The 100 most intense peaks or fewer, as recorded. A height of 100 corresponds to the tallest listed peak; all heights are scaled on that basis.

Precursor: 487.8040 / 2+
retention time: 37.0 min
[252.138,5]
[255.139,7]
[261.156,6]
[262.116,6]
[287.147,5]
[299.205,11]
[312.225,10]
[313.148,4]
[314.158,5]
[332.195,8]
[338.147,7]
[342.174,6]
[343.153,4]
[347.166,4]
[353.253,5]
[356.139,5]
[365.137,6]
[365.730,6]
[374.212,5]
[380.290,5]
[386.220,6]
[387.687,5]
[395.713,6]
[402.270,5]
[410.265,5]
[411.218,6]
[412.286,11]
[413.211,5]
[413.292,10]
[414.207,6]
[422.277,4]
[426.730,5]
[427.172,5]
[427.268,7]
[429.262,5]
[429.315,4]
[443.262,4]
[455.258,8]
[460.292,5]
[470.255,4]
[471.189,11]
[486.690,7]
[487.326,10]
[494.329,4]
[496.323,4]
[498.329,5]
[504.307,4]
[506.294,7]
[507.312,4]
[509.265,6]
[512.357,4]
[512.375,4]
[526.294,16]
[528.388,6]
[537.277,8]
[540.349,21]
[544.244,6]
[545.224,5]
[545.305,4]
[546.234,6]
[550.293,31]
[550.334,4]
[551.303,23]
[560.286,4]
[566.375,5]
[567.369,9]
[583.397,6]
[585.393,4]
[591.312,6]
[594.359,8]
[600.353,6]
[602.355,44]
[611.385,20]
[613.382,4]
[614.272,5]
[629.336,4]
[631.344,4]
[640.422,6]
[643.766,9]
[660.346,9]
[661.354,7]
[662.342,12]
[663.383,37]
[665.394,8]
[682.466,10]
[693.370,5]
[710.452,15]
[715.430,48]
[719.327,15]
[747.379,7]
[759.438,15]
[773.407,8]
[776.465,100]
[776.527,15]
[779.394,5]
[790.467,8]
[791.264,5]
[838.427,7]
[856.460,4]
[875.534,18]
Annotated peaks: 776.465 y6+; 663.383 y5+; 550.293 y4+; 875.534 y7+; 759.438 y6-NH3+; 312.225 b3+; 332.195 y5++; 429.262 y7-H2O++
Possible peptides:
1. VVLLDFLR, 95%
PTMs: none | Chemical formula: C47H79N11O11 | Bonds covered: 4 of 7 | Protein's organism: Caulobacter vibrioides | Measured neutral mass: 973.593 Da | Order taken from the database: D5-R8

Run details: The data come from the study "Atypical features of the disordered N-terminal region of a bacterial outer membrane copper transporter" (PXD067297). organism=Caulobacter vibrioides NA1000. The sample: strain: NA1000; medium: PYE. Digestion enzyme: trypsin. Mass spectrometer used: timsTOF Pro.